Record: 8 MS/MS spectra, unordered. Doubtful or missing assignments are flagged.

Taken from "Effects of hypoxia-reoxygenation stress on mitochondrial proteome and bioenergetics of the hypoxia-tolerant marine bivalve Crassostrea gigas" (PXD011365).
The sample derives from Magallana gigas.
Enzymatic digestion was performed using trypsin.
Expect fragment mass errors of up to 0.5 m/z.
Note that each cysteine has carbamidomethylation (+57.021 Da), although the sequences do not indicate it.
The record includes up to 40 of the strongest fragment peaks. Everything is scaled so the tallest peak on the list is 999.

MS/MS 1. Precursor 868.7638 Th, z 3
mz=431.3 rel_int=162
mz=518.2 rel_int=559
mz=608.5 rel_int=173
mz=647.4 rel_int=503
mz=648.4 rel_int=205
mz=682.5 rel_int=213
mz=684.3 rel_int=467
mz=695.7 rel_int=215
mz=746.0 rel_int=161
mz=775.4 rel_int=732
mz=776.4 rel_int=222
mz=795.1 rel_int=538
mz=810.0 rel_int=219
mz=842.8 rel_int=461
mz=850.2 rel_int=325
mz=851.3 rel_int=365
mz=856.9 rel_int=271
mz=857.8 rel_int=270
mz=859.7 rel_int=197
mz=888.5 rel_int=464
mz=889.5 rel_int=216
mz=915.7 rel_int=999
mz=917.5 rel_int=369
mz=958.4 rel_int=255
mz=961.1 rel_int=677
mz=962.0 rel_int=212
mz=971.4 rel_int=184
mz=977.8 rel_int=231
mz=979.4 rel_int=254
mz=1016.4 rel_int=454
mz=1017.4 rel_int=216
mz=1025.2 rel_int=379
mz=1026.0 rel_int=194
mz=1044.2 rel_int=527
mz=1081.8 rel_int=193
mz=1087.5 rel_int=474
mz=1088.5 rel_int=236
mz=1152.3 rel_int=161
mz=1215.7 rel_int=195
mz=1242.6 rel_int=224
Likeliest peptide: none found

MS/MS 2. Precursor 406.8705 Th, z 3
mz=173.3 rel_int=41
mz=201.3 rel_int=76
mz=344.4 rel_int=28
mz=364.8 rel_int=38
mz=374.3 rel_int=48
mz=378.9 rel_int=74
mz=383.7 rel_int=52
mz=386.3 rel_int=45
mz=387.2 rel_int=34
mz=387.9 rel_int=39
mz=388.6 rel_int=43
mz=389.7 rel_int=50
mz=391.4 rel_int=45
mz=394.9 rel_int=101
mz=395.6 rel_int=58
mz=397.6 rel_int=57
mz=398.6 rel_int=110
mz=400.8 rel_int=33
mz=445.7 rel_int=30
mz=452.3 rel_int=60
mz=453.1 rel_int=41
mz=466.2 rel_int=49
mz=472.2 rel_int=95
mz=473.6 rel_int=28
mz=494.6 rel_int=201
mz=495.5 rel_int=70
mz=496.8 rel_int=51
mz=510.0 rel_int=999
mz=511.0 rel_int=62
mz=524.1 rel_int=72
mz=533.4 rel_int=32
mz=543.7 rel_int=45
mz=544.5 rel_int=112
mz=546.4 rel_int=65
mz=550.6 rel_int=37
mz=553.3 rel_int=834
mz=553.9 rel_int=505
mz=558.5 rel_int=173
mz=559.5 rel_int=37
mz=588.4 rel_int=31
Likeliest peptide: no peptide assigned

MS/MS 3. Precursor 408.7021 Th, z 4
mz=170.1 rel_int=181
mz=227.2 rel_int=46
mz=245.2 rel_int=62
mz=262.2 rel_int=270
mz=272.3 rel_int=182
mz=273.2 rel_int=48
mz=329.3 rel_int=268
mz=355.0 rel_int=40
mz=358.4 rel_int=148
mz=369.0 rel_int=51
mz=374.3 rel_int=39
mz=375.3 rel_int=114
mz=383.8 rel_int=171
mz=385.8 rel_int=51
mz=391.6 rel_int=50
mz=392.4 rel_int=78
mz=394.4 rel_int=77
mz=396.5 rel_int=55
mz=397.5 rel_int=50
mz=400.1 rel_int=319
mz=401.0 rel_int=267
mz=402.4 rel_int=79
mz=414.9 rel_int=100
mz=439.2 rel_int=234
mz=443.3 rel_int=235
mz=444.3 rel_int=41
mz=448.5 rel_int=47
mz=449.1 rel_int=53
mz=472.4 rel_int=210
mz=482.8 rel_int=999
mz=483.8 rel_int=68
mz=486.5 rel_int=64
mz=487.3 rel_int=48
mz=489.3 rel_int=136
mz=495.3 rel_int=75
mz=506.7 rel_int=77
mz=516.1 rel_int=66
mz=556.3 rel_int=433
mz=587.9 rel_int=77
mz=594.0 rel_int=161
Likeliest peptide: WMKDQDLAKDEPR, 0.95
Stretches of unproven order: M2-K3, D4-Q5, A8-K9, D10-R13
Fragment assignments: 272.3 is y2 or b4-H2O^2+, 358.4 is y6^2+, 414.9 is y7^2+, 472.4 is y8^2+, 482.8 is y12^3+, 516.1 is y4, 594.0 is y10^2+

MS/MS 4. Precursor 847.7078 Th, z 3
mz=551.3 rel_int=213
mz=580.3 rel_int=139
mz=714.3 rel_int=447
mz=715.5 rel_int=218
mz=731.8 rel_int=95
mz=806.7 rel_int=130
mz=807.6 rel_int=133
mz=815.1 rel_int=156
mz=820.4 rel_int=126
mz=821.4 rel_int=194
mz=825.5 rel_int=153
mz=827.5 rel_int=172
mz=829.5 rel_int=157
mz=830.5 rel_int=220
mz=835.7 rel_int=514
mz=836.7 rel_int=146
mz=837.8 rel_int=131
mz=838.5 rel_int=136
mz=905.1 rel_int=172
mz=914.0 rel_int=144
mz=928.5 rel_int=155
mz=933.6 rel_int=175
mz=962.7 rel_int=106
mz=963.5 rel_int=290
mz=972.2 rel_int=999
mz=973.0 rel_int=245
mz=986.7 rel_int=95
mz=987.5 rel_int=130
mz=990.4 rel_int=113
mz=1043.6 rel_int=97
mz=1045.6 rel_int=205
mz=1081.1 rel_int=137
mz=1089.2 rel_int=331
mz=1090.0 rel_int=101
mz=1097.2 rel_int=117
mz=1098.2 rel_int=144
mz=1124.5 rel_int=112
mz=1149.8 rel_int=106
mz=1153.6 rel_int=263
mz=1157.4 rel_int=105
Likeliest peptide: none found

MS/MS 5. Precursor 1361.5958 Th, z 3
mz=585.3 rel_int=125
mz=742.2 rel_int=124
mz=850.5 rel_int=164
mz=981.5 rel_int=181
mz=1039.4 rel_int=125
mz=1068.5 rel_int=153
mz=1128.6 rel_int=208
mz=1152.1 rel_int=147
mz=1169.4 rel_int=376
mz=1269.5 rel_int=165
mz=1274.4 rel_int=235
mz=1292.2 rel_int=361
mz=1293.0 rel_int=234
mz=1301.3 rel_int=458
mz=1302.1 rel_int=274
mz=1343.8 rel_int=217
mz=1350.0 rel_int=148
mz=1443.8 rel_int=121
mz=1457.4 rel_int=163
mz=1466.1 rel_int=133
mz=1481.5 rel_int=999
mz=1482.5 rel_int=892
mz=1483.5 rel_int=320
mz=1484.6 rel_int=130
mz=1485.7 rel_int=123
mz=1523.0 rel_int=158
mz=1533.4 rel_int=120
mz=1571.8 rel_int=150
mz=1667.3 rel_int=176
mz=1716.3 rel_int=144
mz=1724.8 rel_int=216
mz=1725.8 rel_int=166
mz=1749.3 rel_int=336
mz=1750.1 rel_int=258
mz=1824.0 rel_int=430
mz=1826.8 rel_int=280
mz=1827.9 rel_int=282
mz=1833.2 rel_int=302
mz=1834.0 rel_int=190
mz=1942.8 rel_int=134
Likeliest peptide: unidentified

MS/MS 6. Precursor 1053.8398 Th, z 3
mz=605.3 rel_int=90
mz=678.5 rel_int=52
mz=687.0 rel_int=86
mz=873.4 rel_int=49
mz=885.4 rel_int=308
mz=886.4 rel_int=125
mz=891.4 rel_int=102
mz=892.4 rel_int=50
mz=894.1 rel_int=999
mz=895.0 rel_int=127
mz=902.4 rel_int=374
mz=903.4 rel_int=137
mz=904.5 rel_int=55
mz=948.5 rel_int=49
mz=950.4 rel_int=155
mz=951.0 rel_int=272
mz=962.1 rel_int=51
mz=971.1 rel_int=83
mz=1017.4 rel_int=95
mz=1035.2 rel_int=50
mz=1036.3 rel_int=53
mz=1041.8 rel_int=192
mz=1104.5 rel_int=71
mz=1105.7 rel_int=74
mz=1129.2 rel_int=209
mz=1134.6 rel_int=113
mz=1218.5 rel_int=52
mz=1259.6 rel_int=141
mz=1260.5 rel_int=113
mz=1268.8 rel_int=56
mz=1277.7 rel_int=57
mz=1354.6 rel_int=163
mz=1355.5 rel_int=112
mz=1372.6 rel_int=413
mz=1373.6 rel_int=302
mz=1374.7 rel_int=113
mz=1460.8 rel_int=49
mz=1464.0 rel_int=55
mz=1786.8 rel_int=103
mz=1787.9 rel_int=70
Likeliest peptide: no reliable match

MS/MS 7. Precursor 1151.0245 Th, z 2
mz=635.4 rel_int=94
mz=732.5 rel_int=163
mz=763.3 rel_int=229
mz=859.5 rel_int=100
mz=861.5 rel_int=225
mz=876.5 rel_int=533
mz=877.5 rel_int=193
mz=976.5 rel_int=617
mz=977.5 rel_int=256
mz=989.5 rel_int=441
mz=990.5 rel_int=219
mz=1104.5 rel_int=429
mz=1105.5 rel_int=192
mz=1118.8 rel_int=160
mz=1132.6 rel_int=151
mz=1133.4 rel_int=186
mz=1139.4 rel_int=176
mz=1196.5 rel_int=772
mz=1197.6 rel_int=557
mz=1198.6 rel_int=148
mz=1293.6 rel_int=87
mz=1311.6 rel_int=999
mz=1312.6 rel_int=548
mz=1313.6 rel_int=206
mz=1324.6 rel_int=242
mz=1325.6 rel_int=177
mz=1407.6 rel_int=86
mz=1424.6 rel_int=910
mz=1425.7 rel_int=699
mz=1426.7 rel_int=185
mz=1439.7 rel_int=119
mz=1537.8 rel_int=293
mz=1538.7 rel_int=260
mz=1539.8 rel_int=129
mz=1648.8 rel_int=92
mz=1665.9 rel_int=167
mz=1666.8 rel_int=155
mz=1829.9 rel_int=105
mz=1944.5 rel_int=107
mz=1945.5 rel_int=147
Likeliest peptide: no confident match

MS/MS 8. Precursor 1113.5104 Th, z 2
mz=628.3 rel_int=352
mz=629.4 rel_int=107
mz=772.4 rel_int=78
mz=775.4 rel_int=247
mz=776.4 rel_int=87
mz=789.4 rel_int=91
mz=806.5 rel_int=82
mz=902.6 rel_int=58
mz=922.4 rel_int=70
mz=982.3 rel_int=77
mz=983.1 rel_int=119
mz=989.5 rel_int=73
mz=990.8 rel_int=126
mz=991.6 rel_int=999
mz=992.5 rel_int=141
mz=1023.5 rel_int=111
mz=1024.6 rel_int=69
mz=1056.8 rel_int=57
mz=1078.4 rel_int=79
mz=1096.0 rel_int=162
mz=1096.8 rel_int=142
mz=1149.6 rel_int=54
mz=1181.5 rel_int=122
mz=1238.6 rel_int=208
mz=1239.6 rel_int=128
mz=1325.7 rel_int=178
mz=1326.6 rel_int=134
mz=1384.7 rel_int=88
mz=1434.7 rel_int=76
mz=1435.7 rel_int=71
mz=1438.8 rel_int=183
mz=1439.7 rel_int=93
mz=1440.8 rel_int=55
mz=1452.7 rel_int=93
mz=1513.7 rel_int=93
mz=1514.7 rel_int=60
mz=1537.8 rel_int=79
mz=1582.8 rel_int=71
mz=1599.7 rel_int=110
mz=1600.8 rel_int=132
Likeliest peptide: no reliable match